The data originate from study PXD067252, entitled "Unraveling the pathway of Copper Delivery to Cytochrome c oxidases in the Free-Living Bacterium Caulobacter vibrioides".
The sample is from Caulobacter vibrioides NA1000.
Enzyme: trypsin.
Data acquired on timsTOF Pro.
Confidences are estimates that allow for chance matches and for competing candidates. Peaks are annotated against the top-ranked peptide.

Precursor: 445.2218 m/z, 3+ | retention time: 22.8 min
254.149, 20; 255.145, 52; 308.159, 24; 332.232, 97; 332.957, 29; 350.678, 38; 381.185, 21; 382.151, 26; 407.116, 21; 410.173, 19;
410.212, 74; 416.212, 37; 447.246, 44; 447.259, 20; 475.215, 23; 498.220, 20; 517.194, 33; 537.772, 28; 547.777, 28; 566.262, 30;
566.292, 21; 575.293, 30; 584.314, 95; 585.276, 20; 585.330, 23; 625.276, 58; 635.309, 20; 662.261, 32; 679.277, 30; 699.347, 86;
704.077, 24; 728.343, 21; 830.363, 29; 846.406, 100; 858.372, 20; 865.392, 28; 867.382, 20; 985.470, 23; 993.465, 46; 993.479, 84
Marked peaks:
y3 332.23
y4 447.26
y5 584.31
y6 699.35
y7 846.41
y8 993.48
y10(2+) 575.29
y11(3+) 416.21
b6 635.31
y9-H2O(2+) 537.77
y10-H2O(2+) 566.29
b11-H2O(2+) 585.28
internal PGV 254.15
internal FFD 410.17
Leading candidate: SPGVFFDHDKGK [0.99]
Modified residues: none; Elemental formula: C61H88N16O18; Precursor mass error: -2.0 ppm; Protein match: DNA-directed RNA polymerase subunit beta (rpoB, B8GZW7); Position in protein: 158-169; Observed mass: 1332.644 Da; Stretches of unproven order: G3-V4, K10-K12